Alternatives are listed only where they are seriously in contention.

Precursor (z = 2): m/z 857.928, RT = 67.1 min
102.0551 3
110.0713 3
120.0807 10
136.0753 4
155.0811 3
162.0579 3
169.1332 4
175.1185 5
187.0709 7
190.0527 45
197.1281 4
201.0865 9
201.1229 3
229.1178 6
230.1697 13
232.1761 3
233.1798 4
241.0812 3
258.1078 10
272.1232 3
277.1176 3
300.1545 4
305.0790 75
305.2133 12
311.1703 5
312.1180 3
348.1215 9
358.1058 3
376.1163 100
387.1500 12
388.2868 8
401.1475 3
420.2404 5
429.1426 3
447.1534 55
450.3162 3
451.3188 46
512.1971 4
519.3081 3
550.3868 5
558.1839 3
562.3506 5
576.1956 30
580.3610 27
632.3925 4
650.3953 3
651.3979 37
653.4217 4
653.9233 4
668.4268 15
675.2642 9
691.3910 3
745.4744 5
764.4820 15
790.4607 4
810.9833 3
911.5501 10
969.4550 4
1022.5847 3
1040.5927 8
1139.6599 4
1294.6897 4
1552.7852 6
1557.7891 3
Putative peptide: (+42.01)-M(+15.99)DAAEVEFLAEK(+304.21) 0.99
Elemental formula: C69[13C]7H120N14[15N]2O26S; Theoretical neutral mass: 1713.8456 Da; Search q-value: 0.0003; From protein: DNA replication complex GINS protein PSF2 (GINS2, Q9Y248); Residues: 1-12; Observed mass: 1713.841 Da; Residues the ladder does not order: none
Annotated peaks:
102.0551 3 imm(E)
110.0713 3 unknown
120.0807 10 imm(F)
136.0753 4 unknown
155.0811 3 unknown
162.0579 3 a1
169.1332 4 unknown
175.1185 5 unknown
187.0709 7 int DA
190.0527 45 b1
197.1281 4 unknown
201.0865 9 int AE
201.1229 3 int EV-28
229.1178 6 int EV
230.1697 13 unknown
232.1761 3 unknown
233.1798 4 unknown
241.0812 3 b2-64
258.1078 10 int DAA
272.1232 3 int AAE
277.1176 3 int EF
300.1545 4 int AEV
305.0790 75 b2
305.2133 12 tag ion
311.1703 5 unknown
312.1180 3 b3-64
348.1215 9 a3
358.1058 3 b3-18
376.1163 100 b3
387.1500 12 int DAAE
388.2868 8 unknown
401.1475 3 unknown
420.2404 5 unknown
429.1426 3 b4-18
447.1534 55 b4
450.3162 3 unknown
451.3188 46 y1
512.1971 4 b5-64
519.3081 3 unknown
550.3868 5 unknown
558.1839 3 b5-18
562.3506 5 y2-18
576.1956 30 b5
580.3610 27 y2
632.3925 4 unknown
650.3953 3 unknown
651.3979 37 y3
653.4217 4 unknown
653.9233 4 unknown
668.4268 15 unknown
675.2642 9 b6
691.3910 3 unknown
745.4744 5 unknown
764.4820 15 y4
790.4607 4 unknown
810.9833 3 unknown
911.5501 10 y5
969.4550 4 unknown
1022.5847 3 y6-18
1040.5927 8 y6
1139.6599 4 y7
1294.6897 4 unknown
1552.7852 6 unknown
1557.7891 3 unknown
Probable co-eluting peptide: (+304.21)-DVLLPWYNAYR, 2+, precursor 857.46. Ions: y1 175.1185 | b2 519.3081 | b3 632.3925 | b4 745.4744 | y7 969.4550 | y10 1294.6897

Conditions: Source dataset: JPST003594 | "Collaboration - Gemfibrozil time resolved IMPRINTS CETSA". Sample source (organism): Homo sapiens. Conditions of this sample: strain: PC3; fraction: 18. Protease: trypsin. Which instrument and fragmentation? Q Exactive and HCD.